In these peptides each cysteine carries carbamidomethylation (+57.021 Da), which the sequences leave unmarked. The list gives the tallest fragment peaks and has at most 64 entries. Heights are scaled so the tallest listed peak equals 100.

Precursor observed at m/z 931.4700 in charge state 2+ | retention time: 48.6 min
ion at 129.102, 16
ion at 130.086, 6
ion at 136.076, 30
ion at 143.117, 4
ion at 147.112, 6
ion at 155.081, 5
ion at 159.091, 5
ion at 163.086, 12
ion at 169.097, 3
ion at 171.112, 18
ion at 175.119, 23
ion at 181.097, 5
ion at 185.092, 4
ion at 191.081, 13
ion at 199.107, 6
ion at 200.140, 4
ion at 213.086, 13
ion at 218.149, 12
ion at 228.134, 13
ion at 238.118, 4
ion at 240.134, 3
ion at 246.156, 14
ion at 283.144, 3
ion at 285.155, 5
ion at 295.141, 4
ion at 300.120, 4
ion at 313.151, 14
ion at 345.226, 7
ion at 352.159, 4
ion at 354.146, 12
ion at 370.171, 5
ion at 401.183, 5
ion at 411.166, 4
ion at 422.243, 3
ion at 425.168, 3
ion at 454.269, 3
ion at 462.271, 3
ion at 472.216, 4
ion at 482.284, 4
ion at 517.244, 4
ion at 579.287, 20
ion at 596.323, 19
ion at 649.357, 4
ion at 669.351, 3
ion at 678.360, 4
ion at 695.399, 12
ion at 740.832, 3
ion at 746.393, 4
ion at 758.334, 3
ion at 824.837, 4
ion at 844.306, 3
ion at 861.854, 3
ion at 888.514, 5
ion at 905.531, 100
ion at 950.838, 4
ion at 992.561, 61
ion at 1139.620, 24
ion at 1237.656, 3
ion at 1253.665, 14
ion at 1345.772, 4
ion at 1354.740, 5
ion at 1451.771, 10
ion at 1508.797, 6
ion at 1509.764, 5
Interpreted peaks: 175.12 y1+ +R, 246.16 y2+ +A, 345.23 y3+ +V, 482.28 y4+ +H, 596.32 y5+ +N, 695.40 y6+ +V, 905.53 y8+ +PI, 992.56 y9+ +S, 1139.62 y10+ +F, 1253.67 y11+ +N, 1354.74 y12+ +T, 1451.77 y13+ +P, 1508.80 y14+ +G, 191.08 b1+ +[+43.0058]-F, 354.15 b2+ +Y, 411.17 b3+ +G, 678.36 y6-NH3+, 888.51 y8-NH3+, 669.35 y12-NH3++, 746.39 y14-NH3++, 163.09 a1+, 143.12 internal VA-CO, 155.08 internal GP, 171.11 internal VA, 181.10 internal PT-H2O, 185.09 internal SP, 199.11 internal PT, 295.14 internal PTN-H2O, 313.15 internal PTN, 370.17 internal GPTN, 136.08 Y immonium
Ranking:
1. [+43.0058]-FYGPTNFSPIVNHVAR (99%)
Elemental formula: C86H124N24O23; Mass error: -0.9 ppm; Protein's organism: Homo sapiens; Measured neutral mass: 1860.925 Da; Residues whose order the peaks leave open: P9-I10

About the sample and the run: Species: Homo sapiens. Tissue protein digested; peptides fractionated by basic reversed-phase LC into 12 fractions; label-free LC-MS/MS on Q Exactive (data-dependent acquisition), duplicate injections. Recorded for this sample: material: lung tissue; clinical group: lung squamous cell carcinoma tumor; method: label-free LC-MS/MS, Q Exactive, basic reversed-phase fractionation; fraction: bRPLC fraction 12. Proteolytic enzyme: trypsin. Peptide fragmentation: HCD.